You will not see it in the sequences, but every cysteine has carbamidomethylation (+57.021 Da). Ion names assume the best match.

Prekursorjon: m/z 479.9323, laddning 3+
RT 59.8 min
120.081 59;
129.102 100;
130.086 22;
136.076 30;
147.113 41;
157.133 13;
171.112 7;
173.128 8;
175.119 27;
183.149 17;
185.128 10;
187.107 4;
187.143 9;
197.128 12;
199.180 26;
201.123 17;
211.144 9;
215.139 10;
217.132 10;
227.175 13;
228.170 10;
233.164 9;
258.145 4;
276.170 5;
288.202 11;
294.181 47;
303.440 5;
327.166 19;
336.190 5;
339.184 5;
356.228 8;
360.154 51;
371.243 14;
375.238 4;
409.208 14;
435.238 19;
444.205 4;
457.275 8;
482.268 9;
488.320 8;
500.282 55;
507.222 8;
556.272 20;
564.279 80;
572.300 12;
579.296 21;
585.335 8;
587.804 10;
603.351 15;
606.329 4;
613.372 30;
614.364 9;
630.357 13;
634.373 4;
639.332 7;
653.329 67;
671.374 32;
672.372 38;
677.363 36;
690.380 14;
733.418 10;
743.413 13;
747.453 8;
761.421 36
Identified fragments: {"y4": 564.279, "immonium F": 120.081, "y4-CH4SO": 500.282, "b6-H2O": 672.372, "y5": 677.363, "b7": 761.421, "y1": 175.119, "y3": 435.238, "b5": 603.351, "b6": 690.380, "b7-H2O": 743.413, "y2": 288.202, "a7": 733.418, "b2": 228.170, "b2-NH3": 211.144, "b5-H2O": 585.335, "b4": 488.320, "y5^2": 339.184, "b3": 375.238}
Leading candidate: KVFIDSAIEM[+15.9949]LR - confident, 99%
Modifications: oxidation on M10 | Calculated monoisotopic mass: 1436.7697 Da | Bonds covered: 10 of 11 | Measured neutral mass: 1436.775 Da | Residues the ladder does not order: K1-V2
Another precursor seems to contribute: VKQTVDIPFDFK [z=3] - y1 147.113, y2 294.181, b3 356.228, y3 409.208, b4 457.275, y4 556.272, y5 653.329, b6 671.374

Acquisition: The protease here was trypsin. Fragmentation = HCD.